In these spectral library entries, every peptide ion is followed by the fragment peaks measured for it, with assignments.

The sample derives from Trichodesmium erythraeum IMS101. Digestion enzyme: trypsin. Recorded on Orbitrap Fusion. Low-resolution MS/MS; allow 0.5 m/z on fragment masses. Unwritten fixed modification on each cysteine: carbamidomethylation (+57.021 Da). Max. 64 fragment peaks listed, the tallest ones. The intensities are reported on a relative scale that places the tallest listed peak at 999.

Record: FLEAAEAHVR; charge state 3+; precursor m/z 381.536
882.42;202 y8
755.38;201
754.37;411
753.40;449 y7
683.34;512
682.87;110
682.31;720 y6
613.37;140
612.27;466
611.29;684 y5
594.32;264
593.30;172
483.30;304 y4+i
482.26;999 y4
465.23;110 y4-NH3
425.23;112
424.23;122
419.21;162
412.21;182 y3+i
411.24;562 y3
394.22;140 y3-NH3
392.18;110
364.14;133
363.14;101
357.21;348
341.63;119 y6^2
338.15;134
329.24;123
320.12;129
297.68;118
297.18;357
275.19;102
274.14;559 y2
272.11;154
268.15;118
261.05;129 b2
255.17;135
254.17;186
243.11;250 b2-H2O
242.15;121
241.59;254 y4^2
237.07;163
234.12;105
233.18;782 a2
215.10;159
210.10;99
209.09;185
207.06;109
206.12;452 y3^2
202.10;111
201.10;362
182.93;117
175.09;733 y1
173.96;105
173.07;388
169.00;102
154.99;275
143.09;98
138.98;118
138.46;99
137.40;242
137.01;225
136.12;198
129.12;133
Confidence: almost certain

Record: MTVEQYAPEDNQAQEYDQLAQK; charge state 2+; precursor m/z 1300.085
1778.65;233
1777.69;597 y15+i
1776.69;656 y15
1193.54;415 y10
1190.40;376
1123.44;262 y9+i
1122.51;329 y9
1105.48;244 y9-NH3
1075.31;233
995.45;335 y8+i
994.48;531 y8
866.40;368 y7+i
865.38;738 y7
805.27;233 b7-H2O
783.25;448
766.30;280
752.28;425 b6
735.31;281
734.33;453 b6-H2O
703.36;302 y6+i
702.33;715 y6
674.32;356
655.26;417
638.22;369
621.24;262
603.20;368
589.23;440 b5
588.26;284 y5+i
587.35;730 y5
584.23;618
571.32;441
570.29;328
569.28;241 y5-H2O
567.17;261
560.19;302
492.19;302
478.24;283
474.18;343
473.22;270
461.20;376 b4
459.24;435 y4
458.19;350
457.18;248
456.17;354
449.16;271
421.18;456
404.13;328
403.15;797
363.11;334
358.09;362
357.11;734
346.18;952 y3
342.17;375
332.14;310 b3
330.17;327
314.14;999 b3-H2O
275.19;270 y2
258.11;795
240.12;572
233.04;309 b2
229.11;338
215.08;469 b2-H2O
201.14;372
136.12;235 immonium Y
Confidence: almost certain

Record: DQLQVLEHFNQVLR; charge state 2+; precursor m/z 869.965
1383.67;211 y11+i
1382.69;226 y11
1287.53;188
1255.66;294 y10+i
1254.62;578 y10
1172.70;132
1156.55;410 y9+i
1155.56;999 y9
1117.59;113
1043.56;331 y8+i
1042.48;650 y8
1025.51;118 y8-NH3
1016.46;295
954.44;114
914.49;397 y7+i
913.49;696 y7
897.22;121
884.40;112
860.64;225
851.48;175
842.17;167
836.80;106
835.30;121
819.87;201
804.41;106
777.39;134 y6+i
776.44;511 y6
768.04;265
754.40;193
740.34;117
722.43;105
708.22;133
683.41;115
682.89;127
629.36;262 y5
628.32;108
627.37;208
612.26;173
600.31;140
584.23;188 b5
578.23;103 y9^2
550.88;108
548.24;110
547.37;109
485.22;351 b4
468.16;109 b4-NH3
464.26;133
457.23;192 a4 or y7^2
412.23;106
407.20;129
358.12;120 b3+i
357.14;504 b3
341.25;189
298.17;117
244.10;922 b2
242.12;247
229.04;108
227.07;280 b2-NH3
226.09;186 b2-H2O
225.10;120
199.20;129
175.14;230 y1
159.08;144
133.06;139
Confidence: almost certain